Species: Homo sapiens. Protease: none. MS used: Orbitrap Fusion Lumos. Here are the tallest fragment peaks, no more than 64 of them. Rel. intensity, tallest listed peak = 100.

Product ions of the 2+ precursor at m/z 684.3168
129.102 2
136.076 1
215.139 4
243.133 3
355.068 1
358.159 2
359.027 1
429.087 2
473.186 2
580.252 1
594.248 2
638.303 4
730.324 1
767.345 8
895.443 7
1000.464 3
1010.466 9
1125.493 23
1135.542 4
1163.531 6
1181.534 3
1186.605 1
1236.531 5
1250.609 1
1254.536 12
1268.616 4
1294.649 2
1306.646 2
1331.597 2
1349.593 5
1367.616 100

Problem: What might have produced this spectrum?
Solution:
  LEDDKENRYW (almost certain, 99%)

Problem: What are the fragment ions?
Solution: 136.076 [immonium Y]; 215.139 [a(2)]; 243.133 [b(2)]; 358.159 [b(3)]; 473.186 [b(4)]; 638.303 [y(4)]; 730.324 [b(6)]; 767.345 [y(5)]; 895.443 [y(6)]; 1000.464 [b(8)]; 1010.466 [y(7)]; 1125.493 [y(8)]; 1135.542 [a(9)]; 1163.531 [b(9)]; 1236.531 [y(9)-H2O]; 1254.536 [y(9)]; 1367.616 [precursor]

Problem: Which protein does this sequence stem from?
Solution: Poly [ADP-ribose] polymerase 1 (PARP1, P09874), residues 575 to 584.

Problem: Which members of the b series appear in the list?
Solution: b2, b3, b4, b6, b8 and b9.